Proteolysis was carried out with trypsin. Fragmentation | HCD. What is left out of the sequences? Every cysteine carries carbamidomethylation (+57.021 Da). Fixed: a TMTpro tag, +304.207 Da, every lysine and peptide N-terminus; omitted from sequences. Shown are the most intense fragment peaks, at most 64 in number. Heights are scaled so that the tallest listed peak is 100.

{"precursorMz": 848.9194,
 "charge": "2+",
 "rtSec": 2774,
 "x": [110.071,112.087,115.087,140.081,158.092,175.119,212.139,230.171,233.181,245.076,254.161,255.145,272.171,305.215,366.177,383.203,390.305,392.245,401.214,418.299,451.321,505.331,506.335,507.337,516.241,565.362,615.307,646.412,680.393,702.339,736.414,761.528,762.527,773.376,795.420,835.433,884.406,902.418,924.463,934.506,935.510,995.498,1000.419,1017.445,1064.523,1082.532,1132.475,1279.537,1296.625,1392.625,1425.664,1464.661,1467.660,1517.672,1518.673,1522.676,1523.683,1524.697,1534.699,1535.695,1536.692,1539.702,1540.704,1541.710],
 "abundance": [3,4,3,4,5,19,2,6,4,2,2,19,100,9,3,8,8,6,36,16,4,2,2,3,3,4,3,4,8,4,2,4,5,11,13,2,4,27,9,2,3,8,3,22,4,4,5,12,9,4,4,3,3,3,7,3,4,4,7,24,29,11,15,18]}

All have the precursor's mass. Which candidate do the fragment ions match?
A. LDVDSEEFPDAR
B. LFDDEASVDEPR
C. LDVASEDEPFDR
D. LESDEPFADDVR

Chosen: B (LFDDEASVDEPR). Matched b and y ions by option: 3 for A, 20 for B, 3 for C and 3 for D.

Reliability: 0.99
Ion assignments: 272.171 = y2, 401.214 = y3, 902.418 = y8, 1017.445 = y9, 255.145 = y2-NH3, 175.119 = y1, 418.299 = b1, 795.420 = b4, 1279.537 = y11, 773.376 = y7, 1296.625 = b9, 924.463 = b5, 305.215 = whole tag, 680.393 = b3, 390.305 = a1, 383.203 = y3-H2O, 995.498 = b6, 158.092 = y1-NH3, 1132.475 = y10, 1425.664 = b10, 1064.523 = b7-H2O, 1082.532 = b7, 884.406 = y8-H2O, 565.362 = b2, 112.087 = R-NH3 immonium, 702.339 = y6, 516.241 = y4, 615.307 = y5, 1000.419 = y9-NH3, 254.161 = y2-H2O, 245.076 = int(DE)